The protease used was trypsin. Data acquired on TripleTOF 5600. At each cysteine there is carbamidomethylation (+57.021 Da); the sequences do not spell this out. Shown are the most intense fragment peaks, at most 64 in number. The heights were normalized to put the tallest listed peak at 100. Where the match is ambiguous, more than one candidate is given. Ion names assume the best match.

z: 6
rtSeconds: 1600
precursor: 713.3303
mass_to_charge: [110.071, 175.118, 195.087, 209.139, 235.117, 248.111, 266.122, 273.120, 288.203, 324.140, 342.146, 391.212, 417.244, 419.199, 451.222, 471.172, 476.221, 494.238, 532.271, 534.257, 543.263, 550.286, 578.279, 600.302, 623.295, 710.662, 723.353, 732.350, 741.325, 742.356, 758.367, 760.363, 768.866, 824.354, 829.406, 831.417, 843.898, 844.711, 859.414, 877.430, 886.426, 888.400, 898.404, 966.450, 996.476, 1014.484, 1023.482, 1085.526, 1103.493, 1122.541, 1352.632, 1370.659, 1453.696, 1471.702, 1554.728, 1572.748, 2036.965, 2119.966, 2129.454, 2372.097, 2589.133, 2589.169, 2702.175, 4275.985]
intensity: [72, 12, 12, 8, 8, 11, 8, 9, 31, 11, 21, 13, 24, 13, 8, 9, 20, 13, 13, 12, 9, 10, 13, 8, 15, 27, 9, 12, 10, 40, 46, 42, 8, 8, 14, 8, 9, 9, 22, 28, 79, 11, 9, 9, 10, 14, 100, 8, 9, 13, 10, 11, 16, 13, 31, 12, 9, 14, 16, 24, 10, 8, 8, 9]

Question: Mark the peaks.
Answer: 110.071 -> Imm-H; 175.118 -> y1; 195.087 -> int HG; 235.117 -> int PH; 266.122 -> int AGH; 273.120 -> int TNG; 288.203 -> y2; 417.244 -> y3; 419.199 -> b4-H2O; 471.172 -> int PEDE; 476.221 -> b5-H2O; 494.238 -> b5; 532.271 -> y4; 534.257 -> b10-H2O(2+); 543.263 -> b10(2+); 623.295 -> b6-H2O; 742.356 -> y21(3+); 758.367 -> y6; 760.363 -> b7-H2O; 829.406 -> y7; 843.898 -> b16(2+); 844.711 -> y23(3+); 859.414 -> b8-H2O; 877.430 -> b8; 886.426 -> y8; 996.476 -> b9-H2O; 1014.484 -> b9; 1023.482 -> y9; 1085.526 -> b10; 1122.541 -> y10; 1352.632 -> b13-H2O; 1370.659 -> b13; 1453.696 -> b14-H2O; 1471.702 -> b14; 1554.728 -> b15-H2O; 1572.748 -> b15; 2036.965 -> y19; 2372.097 -> y22; 2589.133 -> y24

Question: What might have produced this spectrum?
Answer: EGLHGFHVHALGDTTNGCM[Oxidation]STGPHFNPAGHVHGAPEDEIR
Probability correct: 99%

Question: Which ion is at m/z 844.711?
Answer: Peak at m/z 844.711, assigned y23(3+): the last 23 residues (CMSTGPHFNPAGHVHGAPEDEIR), charge 3+.

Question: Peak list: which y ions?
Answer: y1, y2, y3, y4, y6, y7, y8, y9, y10, y19, y21, y22, y23 and y24.

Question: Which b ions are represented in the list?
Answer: b5, b8, b9, b10, b13, b14, b15 and b16.

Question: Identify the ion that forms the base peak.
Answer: m/z 1023.482: y9, the last 9 residues (HGAPEDEIR), charge 1+.